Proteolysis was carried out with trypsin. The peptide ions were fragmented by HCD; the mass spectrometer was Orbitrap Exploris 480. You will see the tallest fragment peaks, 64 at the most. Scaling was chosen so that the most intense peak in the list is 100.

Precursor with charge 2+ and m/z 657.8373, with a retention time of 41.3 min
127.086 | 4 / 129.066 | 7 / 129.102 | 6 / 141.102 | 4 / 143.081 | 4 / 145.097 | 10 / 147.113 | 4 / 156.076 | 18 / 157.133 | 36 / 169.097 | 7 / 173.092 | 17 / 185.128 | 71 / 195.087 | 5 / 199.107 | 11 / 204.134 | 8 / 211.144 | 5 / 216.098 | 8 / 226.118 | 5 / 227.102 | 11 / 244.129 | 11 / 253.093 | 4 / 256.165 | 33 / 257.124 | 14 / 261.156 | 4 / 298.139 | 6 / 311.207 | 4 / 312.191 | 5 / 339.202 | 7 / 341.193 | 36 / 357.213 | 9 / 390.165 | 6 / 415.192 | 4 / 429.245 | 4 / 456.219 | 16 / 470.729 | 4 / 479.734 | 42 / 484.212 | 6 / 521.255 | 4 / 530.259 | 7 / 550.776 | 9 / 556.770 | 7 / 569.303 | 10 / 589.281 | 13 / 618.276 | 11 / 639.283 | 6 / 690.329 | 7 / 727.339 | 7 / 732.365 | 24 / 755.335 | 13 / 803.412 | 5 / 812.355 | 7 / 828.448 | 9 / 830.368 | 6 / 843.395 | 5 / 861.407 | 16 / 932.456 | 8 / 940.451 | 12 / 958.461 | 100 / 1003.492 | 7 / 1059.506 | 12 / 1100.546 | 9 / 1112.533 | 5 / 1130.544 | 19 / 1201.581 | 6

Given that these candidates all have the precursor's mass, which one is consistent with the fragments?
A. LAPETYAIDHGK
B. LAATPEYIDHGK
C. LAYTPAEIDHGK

The answer is B. How many b and y ions match? 9 for A, 16 for B and 8 for C.

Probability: 0.99
Assignments:
147.113	y1
204.134	y2
341.193	y3
456.219	y4
569.303	y5
732.365	y6
861.407	y7
958.461	y8
479.734	y8^2
1059.506	y9
530.259	y9^2
1130.544	y10
1201.581	y11
185.128	b2
256.165	b3
357.213	b4
129.102	y1-H2O
843.395	y7-H2O
940.451	y8-H2O
470.729	y8-H2O^2
521.255	y9-H2O^2
1112.533	y10-H2O
556.770	y10-H2O^2
339.202	b4-H2O
157.133	a2
143.081	int(AA)
145.097	int(AT-CO)
173.092	int(AT)
195.087	int(HG)
199.107	int(TP)
226.118	int(AAT-H2O)
227.102	int(PE)
244.129	int(AAT)
253.093	int(DH)
390.165	int(PEY)
618.276	int(PEYID)
755.335	int(PEYIDH)